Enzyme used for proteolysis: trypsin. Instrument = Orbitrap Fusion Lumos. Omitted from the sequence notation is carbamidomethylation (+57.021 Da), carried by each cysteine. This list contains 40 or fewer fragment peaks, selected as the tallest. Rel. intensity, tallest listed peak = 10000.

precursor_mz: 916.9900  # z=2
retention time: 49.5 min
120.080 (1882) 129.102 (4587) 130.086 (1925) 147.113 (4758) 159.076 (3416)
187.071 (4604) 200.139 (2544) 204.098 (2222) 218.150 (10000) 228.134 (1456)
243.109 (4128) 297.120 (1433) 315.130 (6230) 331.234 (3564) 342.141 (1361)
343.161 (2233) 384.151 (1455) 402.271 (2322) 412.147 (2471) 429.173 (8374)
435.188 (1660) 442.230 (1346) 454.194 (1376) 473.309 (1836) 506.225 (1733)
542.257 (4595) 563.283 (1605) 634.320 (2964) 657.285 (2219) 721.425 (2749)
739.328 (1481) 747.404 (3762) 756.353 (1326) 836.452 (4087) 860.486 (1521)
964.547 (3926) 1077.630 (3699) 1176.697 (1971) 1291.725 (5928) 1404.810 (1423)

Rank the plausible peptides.
DAQNIDVLKDTFAAIAK [99%]

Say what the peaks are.
120.080 -> immonium F, 129.102 -> y1-H2O, 130.086 -> y1-NH3, 147.113 -> y1, 159.076 -> a2, 187.071 -> b2, 200.139 -> y2-H2O, 218.150 -> y2, 228.134 -> int(NI), 243.109 -> int(QN), 297.120 -> b3-H2O, 315.130 -> b3, 331.234 -> y3, 343.161 -> int(NID), 402.271 -> y4, 412.147 -> b4-NH3, 429.173 -> b4, 435.188 -> int(DTFA), 442.230 -> int(NIDV), 473.309 -> y5, 542.257 -> b5, 657.285 -> b6, 721.425 -> y7, 739.328 -> b7-NH3, 756.353 -> b7, 836.452 -> y8, 964.547 -> y9, 1077.630 -> y10, 1176.697 -> y11, 1291.725 -> y12, 1404.810 -> y13

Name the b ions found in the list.
b2, b3, b4, b5, b6 and b7.

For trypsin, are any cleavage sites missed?
1: after K9.